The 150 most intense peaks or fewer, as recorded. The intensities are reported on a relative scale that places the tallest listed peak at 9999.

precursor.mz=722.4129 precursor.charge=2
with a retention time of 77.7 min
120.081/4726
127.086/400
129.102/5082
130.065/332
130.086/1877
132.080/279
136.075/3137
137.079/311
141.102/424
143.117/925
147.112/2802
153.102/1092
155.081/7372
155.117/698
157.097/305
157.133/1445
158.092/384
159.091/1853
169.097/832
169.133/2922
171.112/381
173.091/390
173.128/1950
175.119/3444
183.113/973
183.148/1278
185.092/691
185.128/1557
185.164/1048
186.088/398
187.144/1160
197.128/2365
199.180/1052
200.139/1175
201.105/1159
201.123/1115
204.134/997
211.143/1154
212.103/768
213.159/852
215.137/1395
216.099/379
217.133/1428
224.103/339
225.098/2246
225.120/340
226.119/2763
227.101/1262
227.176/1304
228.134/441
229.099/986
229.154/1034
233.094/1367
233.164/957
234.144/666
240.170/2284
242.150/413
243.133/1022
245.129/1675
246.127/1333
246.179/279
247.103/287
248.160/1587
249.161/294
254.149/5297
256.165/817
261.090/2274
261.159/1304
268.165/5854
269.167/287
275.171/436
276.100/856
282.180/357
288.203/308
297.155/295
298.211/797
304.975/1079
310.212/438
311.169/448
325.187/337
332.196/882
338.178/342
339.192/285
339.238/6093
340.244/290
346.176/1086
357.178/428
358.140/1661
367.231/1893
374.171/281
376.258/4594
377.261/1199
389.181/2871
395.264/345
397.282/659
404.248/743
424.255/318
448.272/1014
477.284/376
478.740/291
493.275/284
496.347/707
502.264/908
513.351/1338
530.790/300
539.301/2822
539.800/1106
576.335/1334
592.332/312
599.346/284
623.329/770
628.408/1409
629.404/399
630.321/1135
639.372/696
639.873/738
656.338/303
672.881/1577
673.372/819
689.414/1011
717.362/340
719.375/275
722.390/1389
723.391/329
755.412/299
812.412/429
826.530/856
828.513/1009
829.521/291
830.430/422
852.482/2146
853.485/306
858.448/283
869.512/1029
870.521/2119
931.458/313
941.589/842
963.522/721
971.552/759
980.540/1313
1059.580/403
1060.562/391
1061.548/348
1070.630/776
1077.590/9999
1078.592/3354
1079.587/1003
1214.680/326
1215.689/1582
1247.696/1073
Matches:
  VPGLPQYLQSLTK	99%
PTMs: none; Formula: C67H110N16O19; Mass error: -1.4 ppm; Explained intensity: 41%; Bonds covered: 11 of 12; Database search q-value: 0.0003; Source protein: tRNA (32-2'-O)-methyltransferase regulator THADA (Thada, A8C756); Protein positions: 1501-1513; Species: Mus musculus; Measured neutral mass: 1442.811 Da
Annotated peaks: y1-H2O 129.102, y1-NH3 130.086, immonium Y 136.075, immonium Y M+1 137.079, y1 147.112, a2 169.133, b2 197.128, y2 248.160, y2 M+1 249.161, b3 254.149, internal PGL 268.165, internal PGL M+1 269.167, a4 339.238, a4 M+1 340.244, b4 367.231, internal PQY 389.181, y4 448.272, internal PGLPQ 493.275, internal LPQY 502.264, y9-NH3^2 530.790, y9^2 539.301, y9^2 M+1 539.800, y5 576.335, internal PQYLQ 630.321, internal PGLPQY 656.338, y12^2 672.881, y6 689.414, b7 755.412, y7 852.482, y7 M+1 853.485, y8-NH3 963.522, y8 980.540, y9-H2O 1059.580, y9-NH3 1060.562, y9 1077.590, y9 M+1 1078.592, y9 M+2 1079.587, y11 1247.696

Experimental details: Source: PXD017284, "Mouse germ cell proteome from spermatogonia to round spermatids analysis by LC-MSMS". The sample material stems from Mus musculus. Conditions of this sample: material: male germ cells; fraction: fraction 5. The proteins had been digested by trypsin. MS2 spectra: HCD, acquired on Q Exactive HF.